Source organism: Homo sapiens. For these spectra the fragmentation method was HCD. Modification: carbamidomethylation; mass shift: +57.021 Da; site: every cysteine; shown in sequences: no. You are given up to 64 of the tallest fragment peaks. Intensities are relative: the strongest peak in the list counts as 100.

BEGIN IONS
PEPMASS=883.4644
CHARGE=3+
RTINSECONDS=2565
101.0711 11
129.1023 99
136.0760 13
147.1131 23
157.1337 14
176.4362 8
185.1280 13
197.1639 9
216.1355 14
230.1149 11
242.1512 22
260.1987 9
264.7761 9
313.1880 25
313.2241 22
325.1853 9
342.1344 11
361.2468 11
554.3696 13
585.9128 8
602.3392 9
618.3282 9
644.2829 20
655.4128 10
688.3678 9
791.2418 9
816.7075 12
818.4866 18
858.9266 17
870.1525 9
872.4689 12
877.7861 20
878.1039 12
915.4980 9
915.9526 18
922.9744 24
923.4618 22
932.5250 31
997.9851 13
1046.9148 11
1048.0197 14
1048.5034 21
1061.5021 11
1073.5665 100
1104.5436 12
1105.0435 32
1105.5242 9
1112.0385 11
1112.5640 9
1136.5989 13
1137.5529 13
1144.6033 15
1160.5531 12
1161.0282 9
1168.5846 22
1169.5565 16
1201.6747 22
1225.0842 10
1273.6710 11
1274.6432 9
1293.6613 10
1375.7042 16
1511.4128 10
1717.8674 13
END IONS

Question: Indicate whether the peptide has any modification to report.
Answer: No, none to report.

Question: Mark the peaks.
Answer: y_10 1073.5665, y_1-H2O 129.1023, b_8 932.5250, int AIQ 313.1880, y_1 147.1131, y_21++ 1168.5846, b_3 313.2241, y_11 1201.6747, precursor-NH3+++ 877.7861, y_17++ 915.9526, b_7 818.4866, y_16++ 858.9266, y_13 1375.7042, b_10 1144.6033, y_19++ 1048.0197, immonium Y 136.0760, b_5 554.3696, y_20++ 1104.5436, immonium Q 101.0711, y_3 361.2468, b_6 655.4128, b_8-NH3 915.4980, y_13++ 688.3678, y_2 260.1987

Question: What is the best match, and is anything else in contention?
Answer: KAIQLTYNPDESSKPNMIDAATLK
Estimated probability: 90%